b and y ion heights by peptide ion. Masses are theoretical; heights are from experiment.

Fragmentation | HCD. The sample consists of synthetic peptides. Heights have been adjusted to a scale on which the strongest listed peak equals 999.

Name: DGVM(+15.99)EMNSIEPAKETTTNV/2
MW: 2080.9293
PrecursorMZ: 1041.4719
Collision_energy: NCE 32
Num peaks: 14
173.056 47 b2
232.129 292 y2
272.124 608 b3
333.177 168 y3
419.159 517 b4
548.202 527 b5
679.243 291 b6
792.410 256 y7
793.286 74 b7
880.318 94 b8
960.500 999 y9
1089.542 270 y10
1289.658 82 y12
1403.701 180 y13

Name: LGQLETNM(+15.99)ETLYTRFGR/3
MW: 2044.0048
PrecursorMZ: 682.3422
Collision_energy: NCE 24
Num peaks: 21
171.113 95 b2
175.119 11 y1
299.171 574 b3
318.682 6 y5(2+)
379.209 7 y3
400.214 24 y6(2+)
412.255 120 b4
456.756 26 y7(2+)
507.280 43 y8(2+)
541.298 77 b5
571.801 42 y9(2+)
642.346 20 b6
645.319 112 y10(2+)
702.340 229 y11(2+)
752.864 683 y12(2+)
756.389 6 b7
817.386 999 y13(2+)
833.909 6 b14(2+)
873.928 903 y14(2+)
937.957 94 y15(2+)
966.468 325 y16(2+)

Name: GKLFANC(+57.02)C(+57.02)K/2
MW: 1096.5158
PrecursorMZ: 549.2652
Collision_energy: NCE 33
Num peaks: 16
147.113 73 y1
186.124 999 b2
299.208 411 b3
307.143 386 y2
400.165 12 y6(2+)
456.707 7 y7(2+)
467.174 433 y3
517.313 29 b5
520.754 54 y8(2+)
581.217 404 y4
631.356 11 b6
652.254 678 y5
791.387 6 b7
799.323 911 y6
912.407 574 y7
951.418 5 b8

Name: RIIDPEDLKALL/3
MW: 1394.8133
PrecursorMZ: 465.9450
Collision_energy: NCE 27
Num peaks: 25
132.102 161 y1
245.186 29 y2
249.655 16 b4(2+)
270.192 63 b2
298.182 46 b5(2+)
316.223 10 y3
362.703 17 b6(2+)
383.277 153 b3
420.217 15 b7(2+)
444.318 109 y4
449.766 177 y8(2+)
476.759 10 b8(2+)
498.303 999 b4
540.806 45 b9(2+)
557.402 103 y5
576.325 209 b10(2+)
595.356 341 b5
632.867 109 b11(2+)
672.429 336 y6
724.399 69 b6
801.472 50 y7
839.426 107 b7
898.524 19 y8
952.510 102 b8
1080.605 29 b9

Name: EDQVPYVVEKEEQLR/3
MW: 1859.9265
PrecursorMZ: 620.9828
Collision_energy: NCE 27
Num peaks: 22
175.119 7 y1
245.077 11 b2
373.135 60 b3
401.725 3 y6(2+)
416.262 3 y3
466.246 3 y7(2+)
472.204 17 b4
515.780 22 y8(2+)
545.304 9 y4
565.314 44 y9(2+)
646.846 37 y10(2+)
674.347 25 y5
695.372 999 y11(2+)
744.906 117 y12(2+)
802.442 23 y6
808.936 32 y13(2+)
866.449 14 y14(2+)
931.484 30 y7
1030.553 39 y8
1129.621 17 y9
1292.684 3 y10
1389.737 3 y11

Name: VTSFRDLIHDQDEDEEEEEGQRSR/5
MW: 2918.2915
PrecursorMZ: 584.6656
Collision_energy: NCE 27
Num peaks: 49
175.119 18 y1
201.123 247 b2
209.630 7 y3(2+)
262.151 14 y2
273.659 9 y4(2+)
287.811 5 y7(3+)
296.166 4 b5(2+)
302.170 195 y5(2+)
330.825 9 y8(3+)
353.680 3 b6(2+)
366.691 213 y6(2+)
373.839 10 y9(3+)
395.540 5 b10(3+)
416.853 8 y10(3+)
418.252 3 y3
431.212 437 y7(2+)
438.226 8 b11(3+)
455.196 15 y11(3+)
476.569 25 b12(3+)
495.734 999 y8(2+)
519.583 24 b13(3+)
535.293 19 b9(2+)
557.925 37 b14(3+)
560.255 885 y9(2+)
591.325 3 b5
592.807 33 b10(2+)
600.939 3 b15(3+)
603.332 6 y5
624.776 320 y10(2+)
656.836 48 b11(2+)
663.267 96 y16(3+)
682.290 284 y11(2+)
700.962 9 y17(3+)
714.349 222 b12(2+)
738.656 20 y18(3+)
746.811 43 y12(2+)
778.871 155 b13(2+)
804.324 42 y13(2+)
819.436 9 b7
836.384 321 b14(2+)
868.354 25 y14(2+)
900.905 179 b15(2+)
925.867 55 y15(2+)
932.520 40 b8
965.427 38 b16(2+)
994.397 9 y16(2+)
1029.948 8 b17(2+)
1069.579 15 b9
1184.606 8 b10

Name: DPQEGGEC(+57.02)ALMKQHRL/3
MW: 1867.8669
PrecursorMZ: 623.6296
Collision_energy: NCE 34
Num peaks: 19
132.102 601 y1
213.087 440 b2
288.203 176 y2
341.146 269 b3
406.732 124 y6(2+)
425.262 388 y3
470.188 113 b4
553.320 466 y4
578.808 376 y9(2+)
643.329 999 y10(2+)
671.840 227 y11(2+)
681.415 397 y5
700.350 750 y12(2+)
764.872 430 y13(2+)
812.456 553 y6
828.901 113 y14(2+)
925.540 232 y7
996.577 83 y8
1156.608 118 y9

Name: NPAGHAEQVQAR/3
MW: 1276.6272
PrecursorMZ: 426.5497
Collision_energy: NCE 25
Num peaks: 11
175.119 205 y1
187.611 127 y3(2+)
212.103 204 b2
246.156 179 y2
374.215 999 y3
473.283 394 y4
498.254 486 y9(2+)
533.773 760 y10(2+)
582.299 438 y11(2+)
601.342 180 y5
801.421 116 y7

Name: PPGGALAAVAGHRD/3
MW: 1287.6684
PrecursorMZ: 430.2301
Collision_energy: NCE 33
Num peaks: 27
134.045 37 y1
214.106 56 y3(2+)
242.617 90 y4(2+)
252.134 35 b3
278.135 187 y5(2+)
290.146 65 y2
309.156 38 b4
327.670 65 y6(2+)
363.188 22 y7(2+)
380.193 200 b5
398.707 13 y8(2+)
427.205 83 y3
484.226 565 y4
493.277 280 b6
519.278 10 y11(2+)
547.789 20 y12(2+)
555.263 999 y5
564.314 543 b7
596.315 47 y13(2+)
635.351 634 b8
654.332 245 y6
725.369 157 y7
734.420 92 b9
796.406 99 y8
909.490 24 y9
1037.549 11 y11
1094.570 16 y12

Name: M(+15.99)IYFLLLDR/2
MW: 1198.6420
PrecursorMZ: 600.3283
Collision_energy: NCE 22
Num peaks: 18
175.119 44 y1
261.127 552 b2
290.146 111 y2
388.737 2 y6(2+)
403.230 187 y3
424.190 345 b3
470.269 29 y7(2+)
516.314 275 y4
526.811 2 y8(2+)
571.258 119 b4
629.398 283 y5
684.343 101 b5
776.466 481 y6
797.427 74 b6
910.511 32 b7
939.530 999 y7
1025.538 11 b8
1052.614 43 y8

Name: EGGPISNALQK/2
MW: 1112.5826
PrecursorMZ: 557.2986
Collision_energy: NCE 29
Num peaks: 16
147.113 120 y1
187.071 11 b2
244.093 22 b3
275.171 99 y2
388.255 68 y3
435.756 399 y8(2+)
454.230 21 b5
459.293 65 y4
464.267 113 y9(2+)
492.777 14 y10(2+)
573.336 186 y5
660.367 999 y6
773.452 122 y7
870.504 91 y8
927.526 35 y9
984.547 23 y10

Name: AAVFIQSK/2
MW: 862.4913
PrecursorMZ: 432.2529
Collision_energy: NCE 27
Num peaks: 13
143.081 263 b2
147.113 16 y1
234.145 105 y2
242.150 176 b3
311.682 27 y5(2+)
361.216 132 y6(2+)
362.203 145 y3
389.218 77 b4
475.287 458 y4
622.356 999 y5
717.393 4 b7
721.424 536 y6
792.461 106 y7

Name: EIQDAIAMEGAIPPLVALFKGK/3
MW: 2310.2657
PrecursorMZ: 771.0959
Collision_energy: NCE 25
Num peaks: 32
147.113 15 y1
204.134 39 y2
243.134 84 b2
332.229 27 y3
371.193 106 b3
479.298 28 y4
486.219 34 b4
486.816 38 y9(2+)
535.342 999 y10(2+)
557.257 155 b5
591.884 50 y11(2+)
592.382 96 y5
655.913 50 y13(2+)
663.419 41 y6
670.341 105 b6
720.435 63 y14(2+)
741.378 91 b7
762.487 25 y7
785.955 51 y15(2+)
821.473 155 y16(2+)
872.418 67 b8
878.016 61 y17(2+)
913.534 20 y18(2+)
971.048 29 y19(2+)
1001.461 57 b9
1035.077 32 y20(2+)
1058.482 47 b10
1069.677 893 y10
1129.519 99 b11
1182.761 46 y11
1242.604 13 b12
1310.819 29 y13

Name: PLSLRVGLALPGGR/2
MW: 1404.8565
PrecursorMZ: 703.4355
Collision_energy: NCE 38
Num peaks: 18
175.119 885 y1
211.144 546 b2
298.176 506 b3
386.215 716 y4
454.290 170 b9(2+)
498.309 99 y10(2+)
499.299 131 y5
554.851 75 y11(2+)
567.361 234 b5
570.336 226 y6
598.367 166 y12(2+)
683.420 117 y7
740.441 999 y8
836.535 160 b8
839.510 786 y9
907.572 591 b9
1020.656 812 b10
1231.752 103 b13